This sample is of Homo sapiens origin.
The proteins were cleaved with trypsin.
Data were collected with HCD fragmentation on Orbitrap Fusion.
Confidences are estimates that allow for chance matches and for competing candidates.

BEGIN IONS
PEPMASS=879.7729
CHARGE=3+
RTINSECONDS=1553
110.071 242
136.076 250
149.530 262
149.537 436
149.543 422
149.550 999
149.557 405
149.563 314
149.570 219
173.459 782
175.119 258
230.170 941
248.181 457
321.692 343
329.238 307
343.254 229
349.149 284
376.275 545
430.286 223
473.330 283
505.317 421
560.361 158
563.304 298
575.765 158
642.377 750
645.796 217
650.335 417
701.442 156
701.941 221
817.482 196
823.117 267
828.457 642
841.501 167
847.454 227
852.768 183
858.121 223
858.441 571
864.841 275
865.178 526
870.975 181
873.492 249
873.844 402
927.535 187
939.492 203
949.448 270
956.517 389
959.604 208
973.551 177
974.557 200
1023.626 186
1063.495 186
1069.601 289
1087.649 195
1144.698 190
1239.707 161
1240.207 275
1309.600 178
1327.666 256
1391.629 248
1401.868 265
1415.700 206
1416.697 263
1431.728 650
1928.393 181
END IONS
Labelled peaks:
110.07,Imm-H
230.17,cleaved tag
321.69,y3 2+
376.28,y1
505.32,y2
563.30,b3
642.38,y3
650.34,b4
828.46,y4
858.44,prec-CH4SO 3+
939.49,y5-NH3
949.45,b7
956.52,y5
1063.50,b8
1069.60,y6
1391.63,b12-CH4SO
Call: [TMT6plex]-GFESPSDNSSAM[Oxidation]LLQWHEK[TMT6plex]
Estimated confidence: almost certain
PTMs: a TMT 6/10/11-plex tag on the N-terminus, oxidation on M12 and a TMT 6/10/11-plex tag on K19 | Calculated monoisotopic mass: 2636.2946 Da | Precursor mass error: +0.8 ppm | Share of listed intensity explained: 33% | Cleavages seen: 10 of 18 | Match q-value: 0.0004 | Neutral mass: 2636.297 Da